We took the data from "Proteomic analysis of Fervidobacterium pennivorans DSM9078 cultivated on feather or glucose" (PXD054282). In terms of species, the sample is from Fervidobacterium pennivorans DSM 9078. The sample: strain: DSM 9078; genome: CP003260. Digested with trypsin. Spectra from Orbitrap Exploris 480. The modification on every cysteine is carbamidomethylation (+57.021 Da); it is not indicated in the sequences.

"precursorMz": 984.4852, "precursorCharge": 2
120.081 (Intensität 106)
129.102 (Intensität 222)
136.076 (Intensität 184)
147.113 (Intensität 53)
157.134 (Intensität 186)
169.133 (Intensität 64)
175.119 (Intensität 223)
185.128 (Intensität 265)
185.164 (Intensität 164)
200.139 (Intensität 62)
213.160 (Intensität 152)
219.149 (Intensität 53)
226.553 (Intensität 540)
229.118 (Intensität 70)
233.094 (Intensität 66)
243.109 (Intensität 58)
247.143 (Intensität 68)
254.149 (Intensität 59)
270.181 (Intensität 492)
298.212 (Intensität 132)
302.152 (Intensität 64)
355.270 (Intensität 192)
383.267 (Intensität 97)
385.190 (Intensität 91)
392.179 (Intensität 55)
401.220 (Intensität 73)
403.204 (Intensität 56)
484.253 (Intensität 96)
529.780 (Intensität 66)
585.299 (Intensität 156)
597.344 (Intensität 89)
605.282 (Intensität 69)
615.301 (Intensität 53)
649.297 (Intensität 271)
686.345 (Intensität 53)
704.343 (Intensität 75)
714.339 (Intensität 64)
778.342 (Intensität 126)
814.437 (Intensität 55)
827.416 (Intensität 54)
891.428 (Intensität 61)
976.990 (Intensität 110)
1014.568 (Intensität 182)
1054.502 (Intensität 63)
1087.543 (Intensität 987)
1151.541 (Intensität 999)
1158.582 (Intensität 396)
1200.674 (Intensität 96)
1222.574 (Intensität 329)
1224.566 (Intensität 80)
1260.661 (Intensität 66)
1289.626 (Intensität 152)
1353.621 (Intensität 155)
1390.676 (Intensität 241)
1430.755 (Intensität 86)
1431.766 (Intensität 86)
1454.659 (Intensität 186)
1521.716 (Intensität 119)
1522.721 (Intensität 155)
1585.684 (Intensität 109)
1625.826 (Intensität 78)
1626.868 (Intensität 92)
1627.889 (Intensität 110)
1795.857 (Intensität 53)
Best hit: IVGLMTMAPYIEPEM(ox)TR
P(correct): 99%
Molecular formula: C86H142N20O26S3; Calculated monoisotopic mass: 1966.9566 Da; Explained intensity: 62%; Bond coverage: 12 of 16; Protein: Pyridoxal phosphate homeostasis protein (Ferpe_0394, H9UAJ1); Precursor neutral mass: 1966.956 Da; Order taken from the database: I1-V2, P13-T16
Fragment ions: 175.12 is y1, 649.30 is y5, 778.34 is y6, 891.43 is y7, 1054.50 is y8, 1151.54 is y9, 1222.57 is y10, 1353.62 is y11, 1454.66 is y12, 213.16 is b2, 270.18 is b3, 383.27 is b4, 585.30 is y5-64, 714.34 is y6-64, 1087.54 is y9-64, 1158.58 is y10-64, 1289.63 is y11-64, 1390.68 is y12-64, 1521.72 is y13-64, 597.34 is b6-18, 185.16 is a2, 355.27 is a4, 302.15 is GLM internal, 401.22 is VGLM internal, 403.20 is GLMT internal, 136.08 is Imm-Y, 1522.72 is y13-64 13C